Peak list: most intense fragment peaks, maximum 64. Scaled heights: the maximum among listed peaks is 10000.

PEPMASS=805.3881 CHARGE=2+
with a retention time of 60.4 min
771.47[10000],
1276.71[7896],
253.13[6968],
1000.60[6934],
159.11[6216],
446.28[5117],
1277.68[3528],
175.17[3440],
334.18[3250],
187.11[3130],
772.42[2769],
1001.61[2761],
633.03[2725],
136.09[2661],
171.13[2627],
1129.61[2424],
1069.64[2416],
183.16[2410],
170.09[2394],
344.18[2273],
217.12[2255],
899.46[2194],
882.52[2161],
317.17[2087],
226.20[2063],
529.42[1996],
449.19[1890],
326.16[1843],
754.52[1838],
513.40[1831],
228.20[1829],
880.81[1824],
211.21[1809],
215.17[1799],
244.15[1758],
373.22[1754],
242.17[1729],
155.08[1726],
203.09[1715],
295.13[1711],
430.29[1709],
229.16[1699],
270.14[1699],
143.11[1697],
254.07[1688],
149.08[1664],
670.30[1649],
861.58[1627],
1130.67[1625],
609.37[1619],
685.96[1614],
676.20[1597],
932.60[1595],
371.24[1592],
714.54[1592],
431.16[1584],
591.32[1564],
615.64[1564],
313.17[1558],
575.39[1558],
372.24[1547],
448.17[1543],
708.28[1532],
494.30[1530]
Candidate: WM[+15.9949]FETQPLDTLGR, probability 99%
PTMs: oxidation on M2
Monoisotopic mass: 1608.7606 Da
Precursor mass error: +0.6 ppm
Intensity explained: 35%
Bonds covered: 7 of 12
Organism: Mus musculus
Fragment ions: 175.17 (y1), 446.28 (y4), 771.47 (y7), 899.46 (y8), 1000.60 (y9), 1129.61 (y10), 1276.71 (y11), 334.18 (b2), 215.17 (y2-17), 882.52 (y8-17), 772.42 (y7 iso1), 1001.61 (y9 iso1), 1130.67 (y10 iso1), 1277.68 (y11 iso1)

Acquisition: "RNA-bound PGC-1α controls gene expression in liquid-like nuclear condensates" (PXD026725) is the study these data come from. Sampled organism(s): Mus musculus. Proteins were proteolysed with trypsin. The fragment scans are low resolution (about ±0.5 m/z).